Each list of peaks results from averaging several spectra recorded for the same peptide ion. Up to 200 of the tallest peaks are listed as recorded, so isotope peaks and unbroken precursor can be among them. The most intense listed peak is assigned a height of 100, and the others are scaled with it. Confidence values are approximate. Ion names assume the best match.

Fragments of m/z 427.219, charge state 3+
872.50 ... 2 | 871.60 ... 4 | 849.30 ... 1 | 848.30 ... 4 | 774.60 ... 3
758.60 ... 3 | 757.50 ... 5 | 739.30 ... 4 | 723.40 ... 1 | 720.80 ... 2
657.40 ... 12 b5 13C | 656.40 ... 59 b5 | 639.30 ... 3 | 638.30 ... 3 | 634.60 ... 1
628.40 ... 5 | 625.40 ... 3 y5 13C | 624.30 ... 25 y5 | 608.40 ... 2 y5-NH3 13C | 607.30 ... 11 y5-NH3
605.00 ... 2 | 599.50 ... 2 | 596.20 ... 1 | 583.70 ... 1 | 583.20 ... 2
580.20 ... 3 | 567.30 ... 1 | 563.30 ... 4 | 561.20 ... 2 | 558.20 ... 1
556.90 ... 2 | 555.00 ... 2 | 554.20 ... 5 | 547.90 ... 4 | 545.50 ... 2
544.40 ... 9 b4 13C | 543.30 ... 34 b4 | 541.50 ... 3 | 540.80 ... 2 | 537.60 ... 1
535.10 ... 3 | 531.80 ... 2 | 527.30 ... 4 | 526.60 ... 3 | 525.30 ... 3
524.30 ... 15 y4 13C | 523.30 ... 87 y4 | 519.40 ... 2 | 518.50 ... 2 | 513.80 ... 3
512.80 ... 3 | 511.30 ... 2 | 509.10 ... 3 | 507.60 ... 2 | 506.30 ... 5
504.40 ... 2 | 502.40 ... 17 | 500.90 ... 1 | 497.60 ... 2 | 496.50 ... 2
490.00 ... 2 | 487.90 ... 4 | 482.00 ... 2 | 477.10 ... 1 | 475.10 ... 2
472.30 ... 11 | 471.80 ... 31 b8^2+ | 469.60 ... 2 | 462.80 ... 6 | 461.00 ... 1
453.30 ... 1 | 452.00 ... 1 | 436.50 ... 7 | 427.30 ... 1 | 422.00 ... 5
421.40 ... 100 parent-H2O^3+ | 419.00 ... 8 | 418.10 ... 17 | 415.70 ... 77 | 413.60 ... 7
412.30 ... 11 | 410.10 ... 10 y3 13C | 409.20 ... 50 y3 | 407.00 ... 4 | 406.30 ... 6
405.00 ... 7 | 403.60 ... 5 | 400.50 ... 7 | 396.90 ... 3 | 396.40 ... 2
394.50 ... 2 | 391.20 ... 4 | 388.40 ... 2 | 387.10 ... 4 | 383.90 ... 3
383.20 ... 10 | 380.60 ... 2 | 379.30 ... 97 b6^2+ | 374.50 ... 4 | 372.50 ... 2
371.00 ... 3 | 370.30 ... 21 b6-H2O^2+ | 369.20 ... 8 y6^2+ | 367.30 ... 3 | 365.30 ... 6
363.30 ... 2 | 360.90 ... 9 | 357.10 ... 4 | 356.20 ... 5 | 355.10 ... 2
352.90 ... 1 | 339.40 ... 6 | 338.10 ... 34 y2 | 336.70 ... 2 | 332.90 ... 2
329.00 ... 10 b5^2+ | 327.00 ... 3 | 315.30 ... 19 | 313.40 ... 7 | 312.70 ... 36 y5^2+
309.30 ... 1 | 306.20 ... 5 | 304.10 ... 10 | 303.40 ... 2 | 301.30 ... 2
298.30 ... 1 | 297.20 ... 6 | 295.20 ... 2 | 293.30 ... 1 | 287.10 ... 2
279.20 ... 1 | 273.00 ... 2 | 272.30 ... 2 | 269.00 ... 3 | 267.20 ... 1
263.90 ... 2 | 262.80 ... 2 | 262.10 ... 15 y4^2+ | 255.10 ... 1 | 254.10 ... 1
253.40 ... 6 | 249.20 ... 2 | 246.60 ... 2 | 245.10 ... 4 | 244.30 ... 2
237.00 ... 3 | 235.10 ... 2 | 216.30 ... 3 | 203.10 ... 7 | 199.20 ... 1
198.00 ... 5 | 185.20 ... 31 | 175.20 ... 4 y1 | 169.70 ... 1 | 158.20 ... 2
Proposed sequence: HYIEITNAYR - 0.99
Modified residues: none | Calculated mass: 1278.6357 Da | Share of listed intensity explained: 54% | Bond coverage: 6 of 9

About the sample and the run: Material from Schizosaccharomyces pombe was analysed. Fragmentation mode: CID. Low-resolution MS/MS; allow 0.5 m/z on fragment masses.